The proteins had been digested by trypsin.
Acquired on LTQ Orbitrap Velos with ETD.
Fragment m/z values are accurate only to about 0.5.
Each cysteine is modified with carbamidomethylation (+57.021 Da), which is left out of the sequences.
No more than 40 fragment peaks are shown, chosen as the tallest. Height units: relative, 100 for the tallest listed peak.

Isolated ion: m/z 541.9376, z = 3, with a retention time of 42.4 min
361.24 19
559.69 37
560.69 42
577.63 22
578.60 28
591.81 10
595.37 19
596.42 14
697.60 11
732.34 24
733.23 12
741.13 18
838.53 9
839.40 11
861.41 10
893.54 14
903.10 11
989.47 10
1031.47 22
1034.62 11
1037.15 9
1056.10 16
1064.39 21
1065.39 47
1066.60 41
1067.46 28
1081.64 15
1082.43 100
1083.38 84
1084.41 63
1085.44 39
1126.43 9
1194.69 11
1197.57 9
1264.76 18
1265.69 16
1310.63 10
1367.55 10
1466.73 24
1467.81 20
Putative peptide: QNTAYHEAGHAIVGR
How sure: very likely, 90%
Modified residues: none
Elemental formula: C69H106N24O22
Monoisotopic mass: 1622.7914 Da
Error: -0.2 ppm
Cleavages seen: 9 of 14
Measured neutral mass: 1622.791 Da
Order not fixed by the main ion series: Q1-T3, A4-Y5, A8-G9, V13-G14
Peak identities:
* 361.24 = c3
* 595.37 = c5
* 732.34 = c6
* 861.41 = c7
* 893.54 = z9
* 989.47 = c9
* 1126.43 = c10
* 1197.57 = c11
* 1264.76 = z12
* 1310.63 = c12
* 1466.73 = c14